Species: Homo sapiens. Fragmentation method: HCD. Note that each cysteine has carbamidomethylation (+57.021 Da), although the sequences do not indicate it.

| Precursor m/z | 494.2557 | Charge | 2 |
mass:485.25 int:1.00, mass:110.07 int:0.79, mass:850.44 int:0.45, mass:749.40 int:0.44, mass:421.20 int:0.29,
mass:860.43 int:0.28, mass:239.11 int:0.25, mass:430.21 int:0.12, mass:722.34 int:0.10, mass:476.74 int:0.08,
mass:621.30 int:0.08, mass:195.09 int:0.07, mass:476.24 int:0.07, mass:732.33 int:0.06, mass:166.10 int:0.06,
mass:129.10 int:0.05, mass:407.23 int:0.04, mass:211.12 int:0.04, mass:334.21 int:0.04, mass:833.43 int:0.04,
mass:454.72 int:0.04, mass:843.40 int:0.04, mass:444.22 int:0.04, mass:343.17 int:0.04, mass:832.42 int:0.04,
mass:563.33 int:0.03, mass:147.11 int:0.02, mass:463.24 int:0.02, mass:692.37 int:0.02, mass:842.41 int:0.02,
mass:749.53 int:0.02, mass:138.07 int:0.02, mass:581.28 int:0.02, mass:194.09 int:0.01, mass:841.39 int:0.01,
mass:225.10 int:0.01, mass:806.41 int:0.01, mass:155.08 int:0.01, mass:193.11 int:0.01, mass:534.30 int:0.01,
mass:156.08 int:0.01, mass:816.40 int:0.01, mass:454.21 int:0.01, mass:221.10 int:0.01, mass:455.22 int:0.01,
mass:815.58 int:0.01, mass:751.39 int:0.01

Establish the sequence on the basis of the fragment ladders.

Precursor m/z = 494.2557, charge = 2+, neutral mass = 986.497 Da.

y ladder (C-terminus first), start = water + proton (19.018):
y1 147.11: +128.09 = K
y3 407.23: +260.12 = perhaps L/I + M(+15.99), or P + Y (order unknown)
y4 563.33: +156.10 = R
y5 692.37: +129.04 = E
y6 749.40: +57.03 = G
y7 850.44: +101.04 = T
The gap from the last y ion to the whole peptide (MH+) is 137.06, which corresponds to H

b ions: N-terminus first, starting mass one proton (1.007):
b2 239.11: +238.10 = perhaps H + T (order unknown)
b(n) 581.28: +342.17 = perhaps R + W (order unknown)
b(n) 841.39: +260.11 = perhaps L/I + M(+15.99), or P + Y (order unknown)
The last b ion falls 128.10 short of MH+ minus water, which corresponds to K

The steps fix HTGER(260.11 Da)K, where a mass stands for residues that they leave open.

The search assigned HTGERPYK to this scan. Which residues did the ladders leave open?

PY accounts for the 260.11 gap (calc. 260.116).
Peptide mass: 986.493 Da (calculated).

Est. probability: 0.99
Fragment assignments:
| m/z | ion |
|---|---|
| 110.07 | immonium H |
| 129.10 | y1-H2O |
| 147.11 | y1 |
| 211.12 | a2 |
| 221.10 | b2-H2O |
| 239.11 | b2 |
| 343.17 | int. GER |
| 407.23 | y3 |
| 421.20 | b7^2 |
| 444.22 | int. TGER |
| 485.25 | p-H2O^2 |
| 563.33 | y4 |
| 581.28 | b5 |
| 692.37 | y5 |
| 749.40 | y6 |
| 833.43 | y7-NH3 |
| 841.39 | b7 |
| 850.44 | y7 |